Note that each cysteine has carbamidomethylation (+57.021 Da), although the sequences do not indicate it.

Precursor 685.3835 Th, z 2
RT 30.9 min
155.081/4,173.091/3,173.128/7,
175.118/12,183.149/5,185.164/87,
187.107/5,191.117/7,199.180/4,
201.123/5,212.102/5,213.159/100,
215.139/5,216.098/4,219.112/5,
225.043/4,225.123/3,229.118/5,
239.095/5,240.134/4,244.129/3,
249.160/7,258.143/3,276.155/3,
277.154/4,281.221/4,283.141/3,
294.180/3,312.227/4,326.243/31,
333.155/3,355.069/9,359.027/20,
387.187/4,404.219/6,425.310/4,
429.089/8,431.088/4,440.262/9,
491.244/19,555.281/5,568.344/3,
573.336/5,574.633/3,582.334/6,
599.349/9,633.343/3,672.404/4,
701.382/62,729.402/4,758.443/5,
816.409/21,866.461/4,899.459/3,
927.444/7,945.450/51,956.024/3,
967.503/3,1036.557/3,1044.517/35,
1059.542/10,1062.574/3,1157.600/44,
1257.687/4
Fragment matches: 276.155: y2, 491.244: y4, 701.382: y6, 816.409: y7, 945.450: y8, 1044.517: y9, 1157.600: y10, 213.159: b2, 326.243: b3, 425.310: b4, 258.143: y2-18, 387.187: y3-17, 927.444: y8-18, 185.164: a2, 173.128: IS-28 internal, 201.123: IS internal, 216.098: SQ internal, 229.118: VE internal, 312.227: VLV internal
Possible sequences:
- IVLVEDPISQEK (prob. 99%)
Molecular formula: C61H104N14O21
Theoretical neutral mass: 1368.7500 Da
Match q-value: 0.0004

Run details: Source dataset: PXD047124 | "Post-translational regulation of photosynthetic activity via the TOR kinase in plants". Sample origin: Nicotiana benthamiana. Proteins were digested with trypsin. Which instrument and fragmentation? Q Exactive and HCD.